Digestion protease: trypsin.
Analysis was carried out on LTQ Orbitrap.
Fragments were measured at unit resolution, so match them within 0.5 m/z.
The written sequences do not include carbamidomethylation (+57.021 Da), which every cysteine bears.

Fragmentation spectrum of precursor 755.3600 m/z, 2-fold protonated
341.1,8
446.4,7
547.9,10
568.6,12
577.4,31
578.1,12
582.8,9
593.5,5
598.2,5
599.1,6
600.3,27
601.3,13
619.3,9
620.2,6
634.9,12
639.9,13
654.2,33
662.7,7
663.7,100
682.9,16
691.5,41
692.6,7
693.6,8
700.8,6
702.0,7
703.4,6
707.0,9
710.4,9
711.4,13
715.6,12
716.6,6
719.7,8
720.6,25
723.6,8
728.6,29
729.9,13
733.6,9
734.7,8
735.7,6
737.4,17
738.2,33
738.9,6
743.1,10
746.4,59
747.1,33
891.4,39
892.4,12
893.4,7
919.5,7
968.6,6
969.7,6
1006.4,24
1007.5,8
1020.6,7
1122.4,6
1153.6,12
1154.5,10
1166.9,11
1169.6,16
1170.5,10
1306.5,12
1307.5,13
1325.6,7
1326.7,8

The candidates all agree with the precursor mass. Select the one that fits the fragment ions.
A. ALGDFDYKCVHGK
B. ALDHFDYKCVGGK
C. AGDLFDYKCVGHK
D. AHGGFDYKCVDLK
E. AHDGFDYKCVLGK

Option A, ALGDFDYKCVHGK. Series b and y, matched ions: 16 for A, 5 for B, 12 for C, 2 for D and 5 for E.

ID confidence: firm
Annotated peaks: y3 (341.1), y7++ (446.4), y9++ (577.4), y5 (600.3), y5 iso1 (601.3), b6 (619.3), y10++ (634.9), b11++ or y11-H2O++ (654.2), y11++ (663.7), y6-NH3 (711.4), precursor-H2O++ (746.4), y7 (891.4), y8 (1006.4), y8 iso1 (1007.5), y9 (1153.6), y9 iso1 (1154.5), b10 (1169.6), b10 iso1 (1170.5), b11 (1306.5), y11-H2O (1307.5), y11 (1325.6)